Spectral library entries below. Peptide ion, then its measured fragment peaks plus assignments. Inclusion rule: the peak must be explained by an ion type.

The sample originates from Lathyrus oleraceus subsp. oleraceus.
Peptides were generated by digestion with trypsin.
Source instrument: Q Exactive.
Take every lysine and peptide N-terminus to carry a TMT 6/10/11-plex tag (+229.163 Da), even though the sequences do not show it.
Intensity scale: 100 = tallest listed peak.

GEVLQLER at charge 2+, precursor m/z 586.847
112.087	6 imm(R-NH3)
158.092	12 y1-NH3
175.119	63 y1
230.170	48 intact tag
287.192	6 b1
388.239	13 a2
416.234	41 b2
487.308	20 a3
515.303	65 b3
600.393	10 a4
628.386	57 b4
658.387	6 y5
728.451	8 a5
756.444	58 b5
1172.683	100 prec
Certainty: very high

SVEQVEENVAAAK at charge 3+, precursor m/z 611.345
186.124	4 int(NV-CO)
214.119	2 int(NV)
226.082	6 int(EN-H2O)
229.118	5 int(VE)
230.170	22 intact tag
241.082	10 int(EE-H2O)
244.093	5 int(EN)
259.092	7 int(EE)
317.202	8 b1
376.276	27 y1
388.276	4 a2
416.271	17 b2
447.313	33 y2
517.317	4 a3
518.351	39 y3
545.313	43 b3
589.387	51 y4
645.377	12 a4
655.360	4 b4-H2O
673.372	100 b4
688.456	4 y5
744.446	9 a5
755.416	2 b5-NH3
772.440	42 b5
873.486	4 a6
901.483	25 b6
1002.529	3 a7
1030.526	13 b7
1144.571	10 b8
1243.636	3 b9
Certainty: very high